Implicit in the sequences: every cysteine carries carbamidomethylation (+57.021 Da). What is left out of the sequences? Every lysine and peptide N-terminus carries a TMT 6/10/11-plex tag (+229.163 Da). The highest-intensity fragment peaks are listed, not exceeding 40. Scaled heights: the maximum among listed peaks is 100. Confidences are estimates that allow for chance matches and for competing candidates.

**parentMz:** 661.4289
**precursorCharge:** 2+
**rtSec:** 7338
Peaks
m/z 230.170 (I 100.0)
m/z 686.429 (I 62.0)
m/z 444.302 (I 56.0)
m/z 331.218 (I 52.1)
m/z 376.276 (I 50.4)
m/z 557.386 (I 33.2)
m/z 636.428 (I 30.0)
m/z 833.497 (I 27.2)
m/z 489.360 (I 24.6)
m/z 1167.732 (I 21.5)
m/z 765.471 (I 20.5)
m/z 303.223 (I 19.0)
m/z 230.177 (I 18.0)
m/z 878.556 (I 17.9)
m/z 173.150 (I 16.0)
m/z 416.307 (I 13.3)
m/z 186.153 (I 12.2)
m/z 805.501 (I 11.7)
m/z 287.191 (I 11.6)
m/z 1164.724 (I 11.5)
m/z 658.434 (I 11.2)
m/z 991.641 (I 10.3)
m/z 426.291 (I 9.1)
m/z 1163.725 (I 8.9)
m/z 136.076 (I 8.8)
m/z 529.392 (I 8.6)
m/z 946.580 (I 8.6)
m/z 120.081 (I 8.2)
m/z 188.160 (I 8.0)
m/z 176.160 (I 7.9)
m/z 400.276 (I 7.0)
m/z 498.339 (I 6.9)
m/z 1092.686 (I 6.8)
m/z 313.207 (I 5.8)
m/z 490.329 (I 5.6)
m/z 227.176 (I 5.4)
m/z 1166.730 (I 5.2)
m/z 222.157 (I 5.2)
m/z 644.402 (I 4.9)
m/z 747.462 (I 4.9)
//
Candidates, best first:
* TLLEFLK - very strong
Mass error: +0.7 ppm
Explained intensity: 77%
Species: Homo sapiens
Neutral mass: 1320.843 Da
Residues whose order the peaks leave open: none
Fragment ions:
mz,ion
120.08,imm. F
227.18,internal LL
230.17,tag ion
303.22,a1
331.22,b1
376.28,y1
416.31,a2
426.29,b2-H2O
444.30,b2
489.36,y2
529.39,a3
557.39,b3
636.43,y3
658.43,a4
686.43,b4
747.46,y4-H2O
765.47,y4
805.50,a5
833.50,b5
878.56,y5
946.58,b6
991.64,y6

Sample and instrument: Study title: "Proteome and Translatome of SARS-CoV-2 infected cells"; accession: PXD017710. The sample under study is from Homo sapiens. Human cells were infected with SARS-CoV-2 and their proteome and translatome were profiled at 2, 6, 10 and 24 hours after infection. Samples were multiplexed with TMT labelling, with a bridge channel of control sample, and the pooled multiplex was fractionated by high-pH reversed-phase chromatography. Conditions of this sample: run type: fraction series; material: cells; fraction: 7. Protein digestion was performed with trypsin. Instrument and fragmentation method: Q Exactive HF, HCD.